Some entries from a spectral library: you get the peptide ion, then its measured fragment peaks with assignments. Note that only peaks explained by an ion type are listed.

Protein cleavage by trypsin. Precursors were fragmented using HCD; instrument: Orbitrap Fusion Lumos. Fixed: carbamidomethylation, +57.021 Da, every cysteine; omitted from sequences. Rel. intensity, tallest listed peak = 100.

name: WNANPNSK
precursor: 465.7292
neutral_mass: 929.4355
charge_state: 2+
# mass,Abund,annotation
147.1124,13,y1
159.0931,100,W immonium
234.1451,20,y2
284.1035,30,b2-NH3
299.1373,14,internal PNS
427.2325,10,y4-H2O
428.2181,13,y4-NH3
445.2433,86,y4
559.2899,20,y5
630.3278,30,y6
727.3494,12,y7-NH3
744.3771,41,y7
//
Probability correct: 0.99

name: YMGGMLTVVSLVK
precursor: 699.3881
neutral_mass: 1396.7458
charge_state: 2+
# mass,Abund,annotation
104.0534,3,M immonium
129.1030,4,y1-H2O
130.0871,4,y1-NH3
136.0770,46,Y immonium
147.1143,9,y1
201.1253,5,internal TV
215.1408,8,internal LT
246.0930,12,internal MGG
246.1848,6,y2
267.1186,100,a2
282.1833,3,internal TVV-H2O
295.1137,13,b2
300.1965,5,internal TVV
352.1362,5,b3
359.1762,5,internal GGML
359.2690,5,y3
377.1358,4,internal MGGM
381.1625,4,a4
409.1584,5,b4
446.3019,25,y4
545.3707,21,y5
644.4422,14,y6
745.4958,36,y7
858.5816,30,y8
989.6205,8,y9
1046.6394,13,y10
1085.6464,6,y11-H2O
1103.6595,94,y11
1234.7004,13,y12
//
Probability correct: 0.99

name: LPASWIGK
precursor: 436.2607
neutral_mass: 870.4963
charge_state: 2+
# mass,Abund,annotation
129.1035,18,y1-H2O
130.0876,11,y1-NH3
141.1036,25,internal PA-CO
147.1143,19,y1
159.0927,9,W immonium
169.0988,22,internal PA
183.1510,12,a2
186.1256,27,y2-H2O
187.1087,4,y2-NH3
204.1363,32,y2
211.1462,8,b2
238.1218,4,internal PAS-H2O
256.1320,14,internal PAS
274.1210,14,internal SW
317.2211,28,y3
327.1479,18,internal ASW-H2O
345.1583,13,internal ASW
370.7121,8,y7-H2O++
379.7168,100,y7++
387.2072,3,internal SWI
442.2121,24,internal PASW
458.2443,4,internal ASWI
503.3022,12,y4
527.3042,11,a5
555.2972,10,b5
590.3353,50,y5
643.3566,5,y6-H2O
661.3732,82,y6
758.4272,42,y7
//
Probability correct: 0.99

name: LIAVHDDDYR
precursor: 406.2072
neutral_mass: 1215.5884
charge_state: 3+
# mass,Abund,annotation
110.0726,5,H immonium
136.0770,6,Y immonium
143.1192,12,internal AV-CO
157.1355,4,internal IA-CO
158.0936,4,y1-NH3
171.1135,2,internal AV
175.1208,27,y1
185.1304,7,internal IA
199.1825,24,a2
227.1773,3,b2
237.1372,5,internal VH
253.0956,10,internal HD
308.1738,4,internal AVH
321.1586,6,y2-NH3
338.1853,100,y2
346.0902,3,internal DDD
368.1237,4,internal HDD
410.6684,45,y6++
423.2000,1,internal AVHD
453.2134,10,y3
460.2024,4,y7++
483.1517,32,internal HDDD
495.7226,3,y8++
568.2422,13,y4
665.2577,1,y5-H2O
666.2455,2,y5-NH3
683.2698,42,y5
803.3011,2,y6-NH3
820.3304,30,y6
919.3994,5,y7
990.4384,3,y8
//
Probability correct: 0.99